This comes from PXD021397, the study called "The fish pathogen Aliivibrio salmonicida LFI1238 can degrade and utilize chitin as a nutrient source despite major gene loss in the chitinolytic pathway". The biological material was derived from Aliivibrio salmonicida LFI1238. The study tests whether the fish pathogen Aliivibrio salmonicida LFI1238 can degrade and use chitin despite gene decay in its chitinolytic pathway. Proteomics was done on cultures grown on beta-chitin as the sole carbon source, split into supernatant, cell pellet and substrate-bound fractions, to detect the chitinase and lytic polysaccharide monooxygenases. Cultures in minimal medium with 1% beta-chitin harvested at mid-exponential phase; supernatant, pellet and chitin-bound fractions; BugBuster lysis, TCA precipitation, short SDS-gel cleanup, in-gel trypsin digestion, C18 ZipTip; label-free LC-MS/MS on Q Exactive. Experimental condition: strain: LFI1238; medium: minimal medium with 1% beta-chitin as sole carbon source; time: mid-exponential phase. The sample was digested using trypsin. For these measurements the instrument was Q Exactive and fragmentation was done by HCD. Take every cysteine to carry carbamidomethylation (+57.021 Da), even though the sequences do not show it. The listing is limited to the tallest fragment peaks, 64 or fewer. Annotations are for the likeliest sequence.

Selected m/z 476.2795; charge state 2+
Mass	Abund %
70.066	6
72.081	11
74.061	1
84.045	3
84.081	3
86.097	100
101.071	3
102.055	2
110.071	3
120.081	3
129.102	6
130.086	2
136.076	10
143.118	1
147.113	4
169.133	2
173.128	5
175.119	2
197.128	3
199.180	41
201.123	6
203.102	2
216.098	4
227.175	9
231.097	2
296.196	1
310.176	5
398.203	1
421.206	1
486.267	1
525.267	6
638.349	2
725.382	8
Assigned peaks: 84.045 is Q-NH3 immonium, 84.081 is K-NH3 immonium, 86.097 is L/I immonium, 101.071 is Q immonium, 129.102 is y1-H2O, 130.086 is y1-NH3, 136.076 is Y immonium, 147.113 is y1, 173.128 is internal LS-CO, 199.180 is a2, 201.123 is internal LS, 216.098 is internal SQ, 227.175 is b2, 296.196 is b3-H2O, 310.176 is y2, 421.206 is y3-NH3, 525.267 is y4, 638.349 is y5, 725.382 is y6
Proposed peptides:
1) LLSLSQYK 99%
Modified residues: none
Precursor mass error: +0.8 ppm
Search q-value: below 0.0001
Protein: Peptidoglycan-binding protein CsiV (VSAL_II0697, B6ERW7)
Position in protein: 69-76
Organism: Aliivibrio salmonicida
Measured neutral mass: 950.544 Da
Residues the ladder does not order: S5-Q6